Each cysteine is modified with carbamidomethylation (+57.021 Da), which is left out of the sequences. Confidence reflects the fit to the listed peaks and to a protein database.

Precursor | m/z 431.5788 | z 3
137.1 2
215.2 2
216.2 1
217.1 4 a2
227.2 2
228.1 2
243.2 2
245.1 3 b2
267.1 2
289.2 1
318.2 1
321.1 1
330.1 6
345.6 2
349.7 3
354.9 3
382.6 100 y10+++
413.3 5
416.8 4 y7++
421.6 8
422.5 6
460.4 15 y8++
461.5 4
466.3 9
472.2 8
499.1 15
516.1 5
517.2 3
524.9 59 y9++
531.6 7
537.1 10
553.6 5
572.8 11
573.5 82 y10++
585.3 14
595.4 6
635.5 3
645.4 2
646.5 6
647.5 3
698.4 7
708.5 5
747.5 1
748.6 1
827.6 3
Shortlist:
#1 FPESTLR(+10.01)PLGR(+10.01) [secure]
PTMs: a heavy SILAC label on R7 and a heavy SILAC label on R11
Chemical formula: C45[13C]12H93N9[15N]8O16
Mass error: -0.5 ppm
Share of listed intensity explained: 60%
Cleavages seen: 4 of 10
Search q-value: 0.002
Precursor neutral mass: 1291.715 Da

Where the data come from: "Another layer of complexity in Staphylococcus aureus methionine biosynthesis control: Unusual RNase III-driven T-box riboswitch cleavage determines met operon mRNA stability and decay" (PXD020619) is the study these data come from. The material is from Staphylococcus aureus subsp. aureus str. Newman. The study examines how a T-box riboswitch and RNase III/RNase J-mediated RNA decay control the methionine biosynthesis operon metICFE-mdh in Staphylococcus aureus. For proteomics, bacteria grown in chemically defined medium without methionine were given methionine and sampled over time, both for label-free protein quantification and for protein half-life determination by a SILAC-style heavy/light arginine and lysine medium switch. Sample conditions: strain: Newman; material: cells; medium: chemically defined medium without methionine; treatment: methionine addition after methionine deprivation; dose: 10 mM methionine. The peptides come from proteins digested with trypsin. Fragments were measured at unit resolution, so match them within 0.5 m/z.